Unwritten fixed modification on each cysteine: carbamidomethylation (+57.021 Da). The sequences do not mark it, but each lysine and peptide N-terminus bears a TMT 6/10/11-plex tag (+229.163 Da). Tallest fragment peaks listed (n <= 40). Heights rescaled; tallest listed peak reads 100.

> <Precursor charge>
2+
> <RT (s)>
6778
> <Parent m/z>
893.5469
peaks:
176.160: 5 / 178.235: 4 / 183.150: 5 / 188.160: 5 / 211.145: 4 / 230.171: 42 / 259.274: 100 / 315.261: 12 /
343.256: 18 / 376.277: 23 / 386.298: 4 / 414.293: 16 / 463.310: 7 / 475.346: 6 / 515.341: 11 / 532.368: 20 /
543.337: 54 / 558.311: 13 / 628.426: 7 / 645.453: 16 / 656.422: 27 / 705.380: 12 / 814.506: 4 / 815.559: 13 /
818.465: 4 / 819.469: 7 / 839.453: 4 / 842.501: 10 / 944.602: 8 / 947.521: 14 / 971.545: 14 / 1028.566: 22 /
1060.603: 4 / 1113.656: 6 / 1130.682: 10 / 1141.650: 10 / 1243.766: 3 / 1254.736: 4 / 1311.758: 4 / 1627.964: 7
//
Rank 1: LAEIWEGILGVK
Match probability: 99%
Competing matches: -
Chemical formula: C79[13C]8H142N16[15N]2O21
Calculated mass: 1785.0806 Da
Share of listed intensity explained: 66%
Measured neutral mass: 1785.079 Da
Stretches of unproven order: none
Ion assignments:
b3	543.337
cleaved tag	230.171
b4	656.422
y1	376.277
b7	1028.566
y3	532.368
b1	343.256
y4	645.453
b2	414.293
b6	971.545
y6	815.559
a1	315.261
a3	515.341
y8	1130.682
b5	842.501
b8	1141.650
y7	944.602
y4-NH3	628.426
y2	475.346
y8-NH3	1113.656
b9	1254.736
b10	1311.758
a2	386.298
a5	814.506
y9	1243.766

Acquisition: The sample comes from Bacillus subtilis PY79. Recorded for this sample: strain: PY79; material: mature spores; extract: high pH reversed-phase peptide fraction; fraction: 7. Digested with trypsin. Acquired on Orbitrap Fusion.